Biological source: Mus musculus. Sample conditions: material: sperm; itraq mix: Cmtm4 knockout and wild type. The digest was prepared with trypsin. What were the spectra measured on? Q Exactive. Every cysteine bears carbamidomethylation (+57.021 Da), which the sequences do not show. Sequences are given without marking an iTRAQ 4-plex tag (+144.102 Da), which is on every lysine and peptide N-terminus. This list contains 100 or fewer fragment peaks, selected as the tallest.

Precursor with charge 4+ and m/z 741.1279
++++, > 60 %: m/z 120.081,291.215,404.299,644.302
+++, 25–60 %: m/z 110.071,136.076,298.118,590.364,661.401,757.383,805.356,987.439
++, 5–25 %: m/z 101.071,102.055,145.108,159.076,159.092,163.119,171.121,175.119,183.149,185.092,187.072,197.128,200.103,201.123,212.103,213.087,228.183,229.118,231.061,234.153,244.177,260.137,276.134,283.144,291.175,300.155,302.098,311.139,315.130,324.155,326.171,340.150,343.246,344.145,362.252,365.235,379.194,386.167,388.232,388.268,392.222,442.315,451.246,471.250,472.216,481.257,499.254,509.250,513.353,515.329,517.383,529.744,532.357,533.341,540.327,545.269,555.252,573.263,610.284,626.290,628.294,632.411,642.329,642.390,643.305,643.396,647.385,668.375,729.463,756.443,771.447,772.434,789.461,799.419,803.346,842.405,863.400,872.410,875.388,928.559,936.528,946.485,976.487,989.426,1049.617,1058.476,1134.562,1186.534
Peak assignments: y1 at 291.215 | y2 at 404.299 | y3 at 533.341 | y4 at 590.364 | y5 at 661.401 | y6 at 789.461 | y7 at 936.528 | y8 at 1049.617 | b1 at 260.137 | b3 at 472.216 | b4 at 573.263 | b5 at 644.302 | b6 at 757.383 | b7 at 872.410 | b8 at 987.439 | b9 at 1058.476 | b10 at 1186.534 | y3-H2O at 515.329 | y5-H2O at 643.396 | y6-H2O at 771.447 | y6-NH3 at 772.434 | b4-H2O at 555.252 | b5-H2O at 626.290 | a4 at 545.269 | int DA-CO at 159.076 | int PD-CO at 185.092 | int DA at 187.072 | int AQ at 200.103 | int ID-CO at 201.123 | int PD at 213.087 | int ID at 229.118 | int DD at 231.061 | int FQ at 276.134 | int AID at 300.155 | int DDA at 302.098 | int DAQ at 315.130 | int IDD at 344.145 | int DAQA at 386.167 | Q immonium at 101.071 | E immonium at 102.055 | F immonium at 120.081 | whole tag at 145.108
Peptide call: DPDTAIDDAQVELDAQALFQAGELK
ID confidence: 0.99
Not ruled out: none
Modifications: only the fixed ones | Formula: C123[13C]6H205N31[15N]2O46 | Calculated mass: 2960.4858 Da | Precursor mass error: -1.1 ppm | Backbone bonds with an ion: 17 of 24 | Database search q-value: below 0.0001 | Precursor neutral mass: 2960.482 Da | Order not fixed by the main ion series: P2-D3, V11-A17